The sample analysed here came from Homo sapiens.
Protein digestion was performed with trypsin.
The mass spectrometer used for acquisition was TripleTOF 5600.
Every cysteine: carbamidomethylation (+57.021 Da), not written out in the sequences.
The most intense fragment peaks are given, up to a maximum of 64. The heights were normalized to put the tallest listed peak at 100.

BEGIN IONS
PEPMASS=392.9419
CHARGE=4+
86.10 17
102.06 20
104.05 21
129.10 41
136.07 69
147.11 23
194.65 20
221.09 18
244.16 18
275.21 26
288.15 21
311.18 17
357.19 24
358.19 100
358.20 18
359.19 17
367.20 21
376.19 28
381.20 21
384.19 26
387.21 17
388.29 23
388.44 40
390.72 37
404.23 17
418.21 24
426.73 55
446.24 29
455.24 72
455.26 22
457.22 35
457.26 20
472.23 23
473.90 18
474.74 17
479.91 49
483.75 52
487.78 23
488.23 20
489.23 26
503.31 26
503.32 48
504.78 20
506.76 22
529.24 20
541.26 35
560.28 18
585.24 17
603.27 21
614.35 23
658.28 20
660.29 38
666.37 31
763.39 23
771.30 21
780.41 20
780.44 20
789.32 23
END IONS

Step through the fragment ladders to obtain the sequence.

The neutral mass calculated from the precursor m/z 392.9419 and charge 4+ is 1567.738 Da.

y fragments, read from the C-terminus, starting with one water and one proton (19.018):
y1 147.11: +128.09 = K
y2 275.21: +128.10 = K
y3 388.29: +113.08 = L/I
y4 503.32: +115.03 = D
y5 666.37: +163.05 = Y
Last y ion to MH+: 902.38 = a stretch of undetermined residues

Beginning at a proton (1.007), read the b ions from the N-terminus:
b2 288.15: +287.14 = perhaps M + R, or T + W (order unknown)
b3 359.19: +71.04 = A
b4 488.23: +129.04 = E
b6 660.29: +172.06 = perhaps D + G (order unknown)
b7 789.32: +129.03 = E

b 789.32 plus y 666.37 differs from the neutral mass plus two protons by 114.06 = N

Reading, N- to C-terminus: (287.14 Da)AE(172.06 Da)ENYDLKK (unresolved stretches are given as masses). Any L could be I.

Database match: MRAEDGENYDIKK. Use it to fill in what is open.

287.14 Da is MR, whose residues add up to 287.142.
172.06 Da is DG, whose residues add up to 172.048.
Calculated mass 1567.730 Da; observed 1567.738 Da.

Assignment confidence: 99%
Fragment matches:
86.10  imm. L/I
102.06  imm. E
104.05  imm. M
129.10  y1-H2O
136.07  imm. Y
147.11  y1
194.65  y3²⁺
275.21  y2
288.15  b2
359.19  b3
388.29  y3
388.44  p-H2O⁴⁺
390.72  y6²⁺
446.24  y7-H2O²⁺
455.24  y7²⁺
474.74  y8-H2O²⁺
479.91  y12³⁺
483.75  y8²⁺
488.23  b4
503.32  y4
541.26  y9²⁺
585.24  b5-H2O
660.29  b6
666.37  y5
763.39  y6-NH3
771.30  b7-H2O
789.32  b7